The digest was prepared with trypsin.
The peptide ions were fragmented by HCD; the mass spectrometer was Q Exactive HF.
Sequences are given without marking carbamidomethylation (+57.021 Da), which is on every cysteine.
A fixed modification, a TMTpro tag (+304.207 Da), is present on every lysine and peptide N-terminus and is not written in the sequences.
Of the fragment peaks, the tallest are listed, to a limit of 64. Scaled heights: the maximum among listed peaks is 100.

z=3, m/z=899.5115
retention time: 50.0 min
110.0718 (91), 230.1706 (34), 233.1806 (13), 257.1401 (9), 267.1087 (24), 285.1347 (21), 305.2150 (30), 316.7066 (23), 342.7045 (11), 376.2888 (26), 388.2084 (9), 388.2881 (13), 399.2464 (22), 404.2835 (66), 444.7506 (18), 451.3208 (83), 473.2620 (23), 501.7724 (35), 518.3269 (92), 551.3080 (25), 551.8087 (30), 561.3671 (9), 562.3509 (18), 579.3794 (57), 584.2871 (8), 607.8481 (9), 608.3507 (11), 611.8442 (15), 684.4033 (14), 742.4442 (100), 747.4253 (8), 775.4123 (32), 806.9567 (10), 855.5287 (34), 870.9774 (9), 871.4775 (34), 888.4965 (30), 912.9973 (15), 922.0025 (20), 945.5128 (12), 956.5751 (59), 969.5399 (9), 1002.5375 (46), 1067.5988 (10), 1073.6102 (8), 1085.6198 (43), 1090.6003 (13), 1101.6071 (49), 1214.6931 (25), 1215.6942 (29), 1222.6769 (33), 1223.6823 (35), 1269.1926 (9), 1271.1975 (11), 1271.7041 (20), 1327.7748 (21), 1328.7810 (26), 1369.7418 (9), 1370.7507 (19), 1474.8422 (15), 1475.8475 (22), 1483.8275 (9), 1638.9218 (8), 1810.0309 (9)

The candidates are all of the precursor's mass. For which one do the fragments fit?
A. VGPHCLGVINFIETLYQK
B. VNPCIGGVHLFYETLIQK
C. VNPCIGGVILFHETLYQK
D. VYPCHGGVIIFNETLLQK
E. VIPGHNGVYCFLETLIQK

(C)
The counts of b and y ions that match are 8 for A, 9 for B, 20 for C, 4 for D and 4 for E.

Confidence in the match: 99%
Peak assignments:
- imm H, 110.0718
- internal FH-CO, 257.1401
- internal HE, 267.1087
- internal FH, 285.1347
- intact tag, 305.2150
- a1, 376.2888
- b1, 404.2835
- y1, 451.3208
- b2, 518.3269
- y2-H2O, 561.3671
- y2-NH3, 562.3509
- y2, 579.3794
- internal PCIGGV, 584.2871
- y7++, 611.8442
- y3, 742.4442
- b4, 775.4123
- y4, 855.5287
- b13++, 870.9774
- b5, 888.4965
- b6, 945.5128
- y5, 956.5751
- b7, 1002.5375
- y6-H2O, 1067.5988
- a8, 1073.6102
- y6, 1085.6198
- b8, 1101.6071
- b9, 1214.6931
- b9 isotope, 1215.6942
- y7, 1222.6769
- y7 isotope, 1223.6823
- b10, 1327.7748
- b10 isotope, 1328.7810
- y8, 1369.7418
- b11, 1474.8422
- b11 isotope, 1475.8475